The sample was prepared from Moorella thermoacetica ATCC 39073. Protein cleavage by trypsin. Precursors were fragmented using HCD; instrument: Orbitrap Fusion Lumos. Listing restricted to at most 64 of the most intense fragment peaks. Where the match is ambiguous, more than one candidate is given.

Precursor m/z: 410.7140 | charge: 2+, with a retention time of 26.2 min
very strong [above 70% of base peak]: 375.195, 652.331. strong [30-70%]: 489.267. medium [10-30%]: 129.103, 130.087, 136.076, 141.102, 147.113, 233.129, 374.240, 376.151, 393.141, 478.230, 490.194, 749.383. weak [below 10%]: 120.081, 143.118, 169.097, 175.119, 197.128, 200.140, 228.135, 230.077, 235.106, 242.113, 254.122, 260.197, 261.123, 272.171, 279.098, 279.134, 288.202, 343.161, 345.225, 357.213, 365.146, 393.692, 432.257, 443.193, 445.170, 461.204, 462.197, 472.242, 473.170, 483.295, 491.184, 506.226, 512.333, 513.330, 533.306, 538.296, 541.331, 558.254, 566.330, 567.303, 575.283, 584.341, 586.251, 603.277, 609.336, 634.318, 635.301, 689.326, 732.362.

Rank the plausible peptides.
APYDNIK
Probability: 99%
Next best: none in contention

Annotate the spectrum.
y1 at 147.11 | y2 at 260.20 | y3 at 374.24 | y4 at 489.27 | y5 at 652.33 | y6 at 749.38 | y6^2+ at 375.20 | b2 at 169.10 | y1-H2O at 129.10 | y1-NH3 at 130.09 | y3-NH3 at 357.21 | y4-NH3 at 472.24 | y5-H2O at 634.32 | y5-NH3 at 635.30 | y6-NH3 at 732.36 | a2 at 141.10 | int. NI-CO at 200.14 | int. NI at 228.14 | int. DN at 230.08 | int. PY-CO at 233.13 | int. PY at 261.12 | int. YD at 279.10 | int. DNI at 343.16 | int. PYD at 376.15 | int. YDN at 393.14 | int. PYDN at 490.19 | int. YDNI at 506.23 | int. PYDNI at 603.28 | Imm-Y at 136.08